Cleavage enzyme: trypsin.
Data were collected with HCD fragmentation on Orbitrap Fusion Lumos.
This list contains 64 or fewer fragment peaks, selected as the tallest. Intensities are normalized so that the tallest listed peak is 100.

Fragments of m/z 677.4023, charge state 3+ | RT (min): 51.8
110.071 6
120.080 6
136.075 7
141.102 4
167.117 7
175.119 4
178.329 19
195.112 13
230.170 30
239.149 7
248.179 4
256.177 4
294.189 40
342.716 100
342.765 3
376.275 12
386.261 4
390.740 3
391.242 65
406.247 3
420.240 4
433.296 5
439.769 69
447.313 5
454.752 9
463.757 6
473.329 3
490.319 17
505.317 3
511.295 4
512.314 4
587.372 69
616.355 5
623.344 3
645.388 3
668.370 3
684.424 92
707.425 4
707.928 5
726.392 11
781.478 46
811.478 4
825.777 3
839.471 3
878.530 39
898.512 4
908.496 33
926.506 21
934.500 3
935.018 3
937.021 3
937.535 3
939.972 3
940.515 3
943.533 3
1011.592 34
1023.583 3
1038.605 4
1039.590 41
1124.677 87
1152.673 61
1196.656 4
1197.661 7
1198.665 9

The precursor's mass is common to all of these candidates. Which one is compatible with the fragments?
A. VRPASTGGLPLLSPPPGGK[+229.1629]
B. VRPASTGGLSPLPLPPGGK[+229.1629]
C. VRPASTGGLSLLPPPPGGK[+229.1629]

Candidate C: VRPASTGGLSLLPPPPGGK[+229.1629]. Matched fragment ions of the b and y series: 14 for A, 14 for B and 20 for C.

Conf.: firm
Matched peaks: 120.080 b2-NH3(2+); 167.117 int PP-CO; 195.112 int PP; 230.170 tag ion; 239.149 b2-NH3; 256.177 b2; 294.189 y4(2+); 342.716 y5(2+); 376.275 y1; 391.242 y6(2+); 420.240 b9(2+); 433.296 y2; 439.769 y7(2+); 454.752 b10-H2O(2+); 463.757 b10(2+); 490.319 y3; 511.295 b5; 587.372 y4; 684.424 y5; 726.392 b8; 781.478 y6; 811.478 a9; 839.471 b9; 878.530 y7; 898.512 a10; 908.496 b10-H2O; 926.506 b10; 1011.592 a11; 1039.590 b11; 1124.677 a12; 1152.673 b12